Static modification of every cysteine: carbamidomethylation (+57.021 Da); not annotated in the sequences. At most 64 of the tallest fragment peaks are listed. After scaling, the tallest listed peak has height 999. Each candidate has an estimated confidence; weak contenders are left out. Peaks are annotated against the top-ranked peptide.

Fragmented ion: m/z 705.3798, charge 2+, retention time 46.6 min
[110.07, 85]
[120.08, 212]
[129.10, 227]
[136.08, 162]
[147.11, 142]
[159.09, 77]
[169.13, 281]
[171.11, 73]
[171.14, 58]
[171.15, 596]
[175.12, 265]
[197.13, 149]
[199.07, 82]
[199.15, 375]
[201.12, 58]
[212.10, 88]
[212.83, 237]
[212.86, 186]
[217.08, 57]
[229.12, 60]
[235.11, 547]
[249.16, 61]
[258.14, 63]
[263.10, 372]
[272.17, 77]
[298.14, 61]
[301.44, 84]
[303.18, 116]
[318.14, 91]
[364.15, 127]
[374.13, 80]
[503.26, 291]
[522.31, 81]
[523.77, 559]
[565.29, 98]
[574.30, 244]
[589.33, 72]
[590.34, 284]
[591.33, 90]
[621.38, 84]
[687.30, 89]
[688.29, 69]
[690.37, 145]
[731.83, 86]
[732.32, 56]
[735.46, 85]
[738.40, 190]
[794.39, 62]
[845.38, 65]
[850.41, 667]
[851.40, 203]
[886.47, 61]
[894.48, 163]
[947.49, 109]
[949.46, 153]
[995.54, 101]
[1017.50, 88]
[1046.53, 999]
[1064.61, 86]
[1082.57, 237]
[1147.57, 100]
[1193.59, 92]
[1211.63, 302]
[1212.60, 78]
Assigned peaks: 147.11: y1 +K; 591.33: y5; 738.40: y6 +F; 894.48: y8 +GV; 995.54: y9 +T; 1082.57: y10 +S; 1211.63: y11 +E; 199.15: b2 +VV; 129.10: y1-H2O; 258.14: y2-H2O; 574.30: y5-NH3; 1193.59: y11-H2O; 171.15: a2; 120.08: Imm-F
Candidates:
1) VVESTGVFTTIEK, 99%
Modified residues: none
Molecular formula: C63H104N14O22
Protein match: Glyceraldehyde-3-phosphate dehydrogenase (gapdh, Q5XJ10)
Neutral mass: 1408.745 Da
Cleavage: one end was not made by the enzyme
Order taken from the database: G6-V7, T9-E12

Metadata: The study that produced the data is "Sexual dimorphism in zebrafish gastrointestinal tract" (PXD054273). Sample: Danio rerio. Experimental condition: material: gastrointestinal tract. The digestion used trypsin. Fragmentation: HCD; instrument: Q Exactive HF.